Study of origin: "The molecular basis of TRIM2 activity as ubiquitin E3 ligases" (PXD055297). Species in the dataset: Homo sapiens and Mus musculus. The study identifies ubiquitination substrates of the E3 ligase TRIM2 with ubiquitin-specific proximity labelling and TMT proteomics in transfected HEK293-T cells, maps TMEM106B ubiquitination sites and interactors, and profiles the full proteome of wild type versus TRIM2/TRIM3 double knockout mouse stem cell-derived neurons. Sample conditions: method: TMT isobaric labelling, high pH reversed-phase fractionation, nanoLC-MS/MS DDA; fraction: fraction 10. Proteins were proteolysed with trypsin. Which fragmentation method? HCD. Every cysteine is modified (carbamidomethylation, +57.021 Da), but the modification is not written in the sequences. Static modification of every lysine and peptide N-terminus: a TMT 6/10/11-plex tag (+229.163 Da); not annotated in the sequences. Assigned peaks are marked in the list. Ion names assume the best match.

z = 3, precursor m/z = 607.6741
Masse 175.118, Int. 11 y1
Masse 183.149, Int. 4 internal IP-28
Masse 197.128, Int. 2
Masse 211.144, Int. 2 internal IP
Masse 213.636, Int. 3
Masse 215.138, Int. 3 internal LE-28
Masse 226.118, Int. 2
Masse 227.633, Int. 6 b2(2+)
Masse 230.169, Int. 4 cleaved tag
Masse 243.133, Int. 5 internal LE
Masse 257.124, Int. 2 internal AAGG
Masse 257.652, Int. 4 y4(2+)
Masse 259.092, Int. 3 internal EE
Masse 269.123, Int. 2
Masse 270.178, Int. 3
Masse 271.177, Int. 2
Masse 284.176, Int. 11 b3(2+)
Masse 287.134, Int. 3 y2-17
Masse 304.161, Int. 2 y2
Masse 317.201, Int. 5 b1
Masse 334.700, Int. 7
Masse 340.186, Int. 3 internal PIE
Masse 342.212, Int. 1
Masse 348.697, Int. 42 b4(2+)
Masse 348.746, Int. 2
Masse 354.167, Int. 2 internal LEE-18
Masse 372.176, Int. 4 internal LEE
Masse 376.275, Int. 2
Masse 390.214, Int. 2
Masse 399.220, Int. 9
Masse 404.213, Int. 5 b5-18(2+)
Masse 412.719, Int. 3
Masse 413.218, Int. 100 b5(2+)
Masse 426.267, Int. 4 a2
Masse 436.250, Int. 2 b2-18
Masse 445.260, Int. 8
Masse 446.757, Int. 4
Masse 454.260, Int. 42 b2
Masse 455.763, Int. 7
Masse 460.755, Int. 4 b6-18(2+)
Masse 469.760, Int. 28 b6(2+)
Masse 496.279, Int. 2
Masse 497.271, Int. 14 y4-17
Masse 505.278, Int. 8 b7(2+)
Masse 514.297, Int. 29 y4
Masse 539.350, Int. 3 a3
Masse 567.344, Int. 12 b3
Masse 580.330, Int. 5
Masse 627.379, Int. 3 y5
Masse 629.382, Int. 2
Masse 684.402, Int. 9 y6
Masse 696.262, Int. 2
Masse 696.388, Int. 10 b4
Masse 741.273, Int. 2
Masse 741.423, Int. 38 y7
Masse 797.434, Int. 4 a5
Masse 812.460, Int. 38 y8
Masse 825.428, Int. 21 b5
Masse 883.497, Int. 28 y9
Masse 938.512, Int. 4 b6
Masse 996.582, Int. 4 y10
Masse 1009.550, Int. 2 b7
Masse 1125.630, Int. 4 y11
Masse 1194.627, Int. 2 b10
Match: SHLEELAAGGIPIER
P(correct): 0.99
Next best: -
Molecular formula: C77[13C]4H134N21[15N]O25 | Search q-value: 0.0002 | Protein match: Tuberin (Tsc2, Q61037) | Protein positions: 1348-1362 | Precursor neutral mass: 1820.000 Da | Order not fixed by the main ion series: P12-I13